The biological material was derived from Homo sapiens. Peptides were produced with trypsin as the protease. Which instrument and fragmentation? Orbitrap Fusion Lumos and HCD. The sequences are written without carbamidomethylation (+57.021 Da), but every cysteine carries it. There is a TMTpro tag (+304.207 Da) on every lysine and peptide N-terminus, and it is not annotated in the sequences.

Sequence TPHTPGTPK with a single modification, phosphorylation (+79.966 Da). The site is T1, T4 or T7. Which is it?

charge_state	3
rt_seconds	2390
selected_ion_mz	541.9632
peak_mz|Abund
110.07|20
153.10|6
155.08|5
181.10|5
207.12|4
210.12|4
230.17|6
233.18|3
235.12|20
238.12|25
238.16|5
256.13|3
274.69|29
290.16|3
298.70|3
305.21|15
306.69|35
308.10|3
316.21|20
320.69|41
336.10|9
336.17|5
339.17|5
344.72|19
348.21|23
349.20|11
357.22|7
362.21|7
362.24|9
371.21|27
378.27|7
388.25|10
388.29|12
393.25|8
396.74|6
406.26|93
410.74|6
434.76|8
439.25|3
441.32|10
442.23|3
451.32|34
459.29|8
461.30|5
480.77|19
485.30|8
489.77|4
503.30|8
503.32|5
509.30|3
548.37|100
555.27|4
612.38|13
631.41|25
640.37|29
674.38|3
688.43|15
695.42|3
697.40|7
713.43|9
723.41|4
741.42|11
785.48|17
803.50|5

It is T7, and not T4, that fits b4^2 at 371.21, y5^2 at 442.23 and b4 at 741.42. The signal assigned to b3^2 at 320.69, b1 at 406.26 and b3 at 640.37 is compatible with T7 and not with T1. The modified residue is T7: TPHTPGT(ph)PK.

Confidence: near certain
Peak identities:
Imm-H	110.07
internal PG	155.08
internal PH-CO	207.12
internal PH	235.12
internal TPG-H2O	238.12
internal TPG	256.13
y2^2	274.69
whole tag	305.21
y3-H3PO4^2	316.21
b3^2	320.69
internal PGT(ph)	336.10
internal PHT	336.17
y4-H3PO4^2	344.72
b4-H2O^2	362.21
b4^2	371.21
a1	378.27
y5-H3PO4^2	393.25
b1	406.26
b5-H2O^2	410.74
b6-H2O^2	439.25
y5^2	442.23
y1	451.32
b2-H2O	485.30
b7-H3PO4^2	489.77
b2	503.32
precursor-H3PO4^3	509.30
y2	548.37
a3	612.38
y3-H3PO4	631.41
b3	640.37
y4-H3PO4	688.43
a4	713.43
b4-H2O	723.41
b4	741.42
y5-H3PO4	785.48